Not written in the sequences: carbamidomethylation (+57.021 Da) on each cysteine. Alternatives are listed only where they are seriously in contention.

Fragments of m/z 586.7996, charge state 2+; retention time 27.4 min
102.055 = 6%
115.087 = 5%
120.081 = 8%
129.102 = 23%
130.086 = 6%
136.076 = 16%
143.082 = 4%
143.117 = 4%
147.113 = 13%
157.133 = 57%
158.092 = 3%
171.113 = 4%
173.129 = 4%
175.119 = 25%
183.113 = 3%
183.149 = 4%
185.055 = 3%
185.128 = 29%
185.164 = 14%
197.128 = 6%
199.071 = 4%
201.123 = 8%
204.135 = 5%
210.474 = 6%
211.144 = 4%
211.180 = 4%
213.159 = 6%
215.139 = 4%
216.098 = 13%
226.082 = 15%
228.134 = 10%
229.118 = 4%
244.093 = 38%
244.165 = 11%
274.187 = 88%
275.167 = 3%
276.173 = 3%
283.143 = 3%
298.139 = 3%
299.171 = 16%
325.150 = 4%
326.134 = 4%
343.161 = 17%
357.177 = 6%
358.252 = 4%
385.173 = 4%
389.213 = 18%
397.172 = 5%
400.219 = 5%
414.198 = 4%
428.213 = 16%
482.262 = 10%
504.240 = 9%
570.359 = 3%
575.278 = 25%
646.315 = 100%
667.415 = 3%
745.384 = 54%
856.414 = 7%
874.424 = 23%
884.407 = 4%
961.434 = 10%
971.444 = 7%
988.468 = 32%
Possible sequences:
- ALNEVAADDVR 99%
Modified residues: none
Intensity explained: 76%
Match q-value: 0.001
Precursor neutral mass: 1171.585 Da
Residues whose order the peaks leave open: A1-L2
Ions assigned:
175.119 y1
274.187 y2
389.213 y3
504.240 y4
575.278 y5
646.315 y6
745.384 y7
874.424 y8
988.468 y9
185.128 b2
299.171 b3
428.213 b4
158.092 y1-NH3
856.414 y8-H2O
971.444 y9-NH3
157.133 a2
400.219 a4
115.087 int. AA-CO
143.082 int. AA
143.117 int. VA-CO
171.113 int. VA
201.123 int. EV-CO
216.098 int. NE-CO
226.082 int. NE-H2O
228.134 int. LN
229.118 int. EV
244.093 int. NE
325.150 int. NEV-H2O
343.161 int. NEV
357.177 int. LNE
414.198 int. NEVA
102.055 Imm-E

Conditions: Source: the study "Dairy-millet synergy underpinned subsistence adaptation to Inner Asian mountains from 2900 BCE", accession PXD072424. The sample: organism: Homo sapiens; material: dental calculus; extract: EDTA demineralization, FASP tryptic digest. Digested with trypsin. Data acquired on Q Exactive HF.